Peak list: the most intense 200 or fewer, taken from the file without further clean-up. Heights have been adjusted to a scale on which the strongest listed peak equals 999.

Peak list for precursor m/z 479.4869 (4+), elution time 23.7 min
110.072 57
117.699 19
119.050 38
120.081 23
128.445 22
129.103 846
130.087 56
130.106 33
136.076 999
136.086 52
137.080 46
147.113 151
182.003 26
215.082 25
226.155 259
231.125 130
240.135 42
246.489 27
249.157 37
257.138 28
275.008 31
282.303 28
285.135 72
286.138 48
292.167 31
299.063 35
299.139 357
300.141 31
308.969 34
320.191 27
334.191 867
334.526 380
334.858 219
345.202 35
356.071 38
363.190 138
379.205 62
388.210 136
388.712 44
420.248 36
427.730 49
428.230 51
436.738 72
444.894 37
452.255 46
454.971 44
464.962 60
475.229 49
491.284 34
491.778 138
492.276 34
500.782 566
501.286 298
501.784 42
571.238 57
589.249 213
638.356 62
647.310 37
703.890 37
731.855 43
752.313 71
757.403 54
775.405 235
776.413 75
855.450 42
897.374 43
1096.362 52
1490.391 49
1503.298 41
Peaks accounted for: y(1) +K at 147.11 | y(3) +SE at 363.19 | y(4) +K at 491.28 | y(5) +F at 638.36 | y(6) +H at 775.41 | y(6)++ at 388.21 | y(7)++ +K at 452.26 | y(8)++ +P at 500.78 | y(8)+++ at 334.19 | y(1)-H2O at 129.10 | y(1)-NH3 at 130.09 | y(6)-H2O at 757.40 | y(6)-H2O++ at 379.21 | y(8)-H2O++ at 491.78 | b(7)-H2O at 897.37 | a(2) at 299.14 | parent-NH3++++ at 475.23 | internal PK at 226.16 | internal HF-CO at 257.14 | internal HF at 285.14 | internal YK at 292.17 | immonium H at 110.07 | immonium F at 120.08 | immonium Y at 136.08 | y(1)-H2O isotope at 130.11 | immonium Y isotope at 137.08 | a(2) isotope at 300.14 | y(8)+++ isotope at 334.53 | y(8)+++ 2nd isotope at 334.86 | y(6)++ isotope at 388.71 | y(8)-H2O++ isotope at 492.28 | y(8)++ isotope at 501.29 | y(8)++ 2nd isotope at 501.78 | y(6) isotope at 776.41
ID: YYKESEDPKHFKSEK - 99%
Modifications: none; Calculated monoisotopic mass: 1913.9159 Da; Precursor mass error: +1.3 ppm; Intensity explained: 79%; Bond coverage: 7 of 14; Protein: Cytoplasmic phosphatidylinositol transfer protein 1 (PITPNC1, Q9UKF7); Neutral mass: 1913.918 Da; Residues the ladder does not order: Y1-D7, S13-E14

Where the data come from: Taxonomy: Homo sapiens. For digestion, trypsin was used. Note that fragmentation was by HCD.